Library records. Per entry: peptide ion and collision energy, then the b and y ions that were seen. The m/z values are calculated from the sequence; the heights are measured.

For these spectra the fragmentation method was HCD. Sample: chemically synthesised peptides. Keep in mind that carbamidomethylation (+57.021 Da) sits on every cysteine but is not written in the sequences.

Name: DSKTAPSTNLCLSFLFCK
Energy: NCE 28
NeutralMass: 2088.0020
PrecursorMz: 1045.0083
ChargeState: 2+
mz_values: [147.11,307.14,331.16,432.21,454.21,503.25,567.30,600.30,687.33,688.33,714.36,761.86,788.38,793.89,801.40,818.41,829.41,879.93,891.94,902.42,914.48,943.98,987.49,1015.51,1074.51,1175.54,1187.60,1288.62,1301.64,1375.65,1402.69,1489.72,1522.72,1586.77,1635.80,1657.81,1758.86,1782.87]
intensity_values: [6,40,16,35,39,100,19,4,4,3,14,2,6,17,23,4,12,4,2,4,12,23,47,7,18,4,10,7,13,2,6,5,2,93,6,13,9,1]
ann: ["y1","y2","b3","b4","y3","b5","y4","b6","b7","b13++","y5","b14++","b8","y13++","y6","b15++","y14++","y15++","b16++","b9","y7","y16++","y17++","b10","y8","b11","y9","b12","y10","b13","y11","y12","b14","y13","b15","y14","y15","b16"]

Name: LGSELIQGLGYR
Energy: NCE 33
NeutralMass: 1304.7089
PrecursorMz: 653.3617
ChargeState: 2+
mz_values: [171.11,175.12,258.14,338.18,387.19,395.20,500.27,508.29,565.31,613.36,693.37,806.45,919.54,1048.58,1135.61,1192.63]
intensity_values: [18,20,15,9,29,22,16,7,67,2,100,99,48,17,16,32]
ann: ["b2","y1","b3","y2","b4","y3","b5","y4","y5","b6","y6","y7","y8","y9","y10","y11"]

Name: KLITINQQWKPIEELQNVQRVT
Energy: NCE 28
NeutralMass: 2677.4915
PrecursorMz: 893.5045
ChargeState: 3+
mz_values: [120.07,242.19,355.27,375.24,456.32,503.29,569.40,602.36,713.39,716.40,732.44,777.44,811.50,844.46,870.48,918.02,939.56,957.55,998.53,1055.56,1086.59,1088.61,1112.10,1125.64,1162.62,1215.63,1219.16,1253.74,1275.71,1425.77]
intensity_values: [13,23,54,26,23,41,31,23,51,44,18,33,15,82,21,23,41,36,15,64,26,15,31,59,92,36,100,15,46,74]
ann: ["y1","b2","b3","y3","b4","y4","b5","y5","y12++","y6","b12++","y13++","b7","y7","y14++","b15++","b8","y8","y16++","y17++","y9","b18++","y18++","b9","y19++","y10","y20++","b10","y21++","y12"]

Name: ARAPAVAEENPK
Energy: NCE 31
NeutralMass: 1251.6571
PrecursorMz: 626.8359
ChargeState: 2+
mz_values: [147.11,228.15,244.17,299.18,358.21,383.71,448.24,467.27,477.75,487.25,505.26,513.27,566.34,591.32,616.29,637.38,687.33,766.42,786.40,895.46,954.49,1009.51,1025.53]
intensity_values: [19,8,100,5,21,6,6,3,5,16,3,3,16,9,4,17,8,36,4,39,8,94,9]
ann: ["y1","b2","y2","b3","y3","b8++","b9++","b5","y9++","y4","b10++","y10++","b6","y11++","y5","b7","y6","b8","y7","b9","y9","b10","y10"]

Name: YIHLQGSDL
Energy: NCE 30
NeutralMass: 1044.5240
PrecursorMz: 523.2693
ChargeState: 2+
mz_values: [132.10,247.13,277.15,328.18,334.16,356.69,400.21,414.21,457.72,519.24,527.30,655.36,712.38,769.38,799.41,882.47,914.44]
intensity_values: [88,74,4,3,2,3,3,75,20,3,36,43,22,11,25,2,100]
ann: ["y1","y2","b2","b5++","y3","b6++","b7++","b3","b8++","y5","b4","b5","b6","y7","b7","y8","b8"]

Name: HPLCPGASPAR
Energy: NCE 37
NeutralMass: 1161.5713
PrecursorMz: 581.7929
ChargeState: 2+
mz_values: [175.12,235.12,328.18,348.20,408.20,430.24,501.28,508.23,513.26,558.30,655.35,815.38,928.47,988.47,1025.52]
intensity_values: [21,73,7,4,9,7,3,5,4,12,100,79,46,2,54]
ann: ["y1","b2","y7++","b3","y8++","y4","y5","b4","y10++","y6","y7","y8","y9","b10","y10"]

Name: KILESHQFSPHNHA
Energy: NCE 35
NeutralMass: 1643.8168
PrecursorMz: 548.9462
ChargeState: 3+
mz_values: [227.11,242.19,288.14,331.65,341.16,354.71,355.27,418.73,469.22,478.22,492.27,535.79,537.75,571.34,575.27,581.26,645.78,652.84,662.30,702.33,708.40,709.86,758.87,809.37,836.46,937.43,1070.56,1161.52]
intensity_values: [83,21,21,10,48,24,7,59,7,28,10,10,34,7,83,31,24,10,48,100,41,17,48,48,7,14,3,3]
ann: ["y2","b2","y5++","y6++","y3","b6++","b3","b7++","y8++","y4","b8++","b9++","y9++","b5","y5","y10++","y11++","b11++","y6","y12++","b6","b12++","y13++","y7","b7","y8","b9","y10"]

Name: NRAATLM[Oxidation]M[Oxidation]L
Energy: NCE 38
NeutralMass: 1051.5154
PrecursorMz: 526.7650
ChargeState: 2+
mz_values: [132.10,257.64,271.15,279.14,314.18,342.19,387.70,413.23,426.17,514.27,627.36,774.39,921.43]
intensity_values: [3,1,9,20,6,4,6,12,7,37,100,38,2]
ann: ["y1","b5++","b2","y2","b6++","b3","b7++","b4","y3","b5","b6","b7","b8"]

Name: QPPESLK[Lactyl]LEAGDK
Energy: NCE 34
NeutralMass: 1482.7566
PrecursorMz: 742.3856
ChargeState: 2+
mz_values: [147.11,226.12,262.14,319.16,390.20,519.24,629.83,632.33,678.36,832.44,945.53,1032.56,1161.60,1222.63,1258.65]
intensity_values: [26,8,11,19,44,25,27,38,11,41,21,54,18,6,100]
ann: ["y1","b2","y2","y3","y4","y5","y11++","y6","y12++","y7","y8","y9","y10","b11","y11"]

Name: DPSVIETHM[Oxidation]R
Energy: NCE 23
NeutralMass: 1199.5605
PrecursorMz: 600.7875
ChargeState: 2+
mz_values: [213.09,300.12,322.15,399.19,451.23,459.21,494.75,512.27,543.27,560.26,641.31,689.30,742.36,802.39,879.42,901.46,988.49]
intensity_values: [3,11,2,17,3,2,6,5,100,3,3,13,1,45,2,2,3]
ann: ["b2","b3","y2","b4","y7++","y3","y8++","b5","y9++","y4","b6","y5","b7","y6","b8","y7","y8"]

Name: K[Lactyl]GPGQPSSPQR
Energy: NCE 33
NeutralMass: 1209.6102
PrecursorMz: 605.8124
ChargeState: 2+
mz_values: [175.12,258.14,336.18,355.20,400.23,412.22,477.24,487.26,505.75,540.28,574.29,671.35,799.41,856.43,953.48,1010.50]
intensity_values: [4,9,1,3,7,4,21,4,4,11,6,100,7,12,24,16]
ann: ["y1","b2","y6++","b3","y3","b4","y9++","y4","y10++","b5","y5","y6","y7","y8","y9","y10"]

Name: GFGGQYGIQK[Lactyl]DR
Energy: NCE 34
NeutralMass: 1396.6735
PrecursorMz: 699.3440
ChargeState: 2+
mz_values: [175.12,205.10,262.12,290.15,490.26,618.32,731.40,788.43,951.49,1136.57,1193.59]
intensity_values: [100,19,9,8,22,42,23,72,65,15,32]
ann: ["y1","b2","b3","y2","y3","y4","y5","y6","y7","y9","y10"]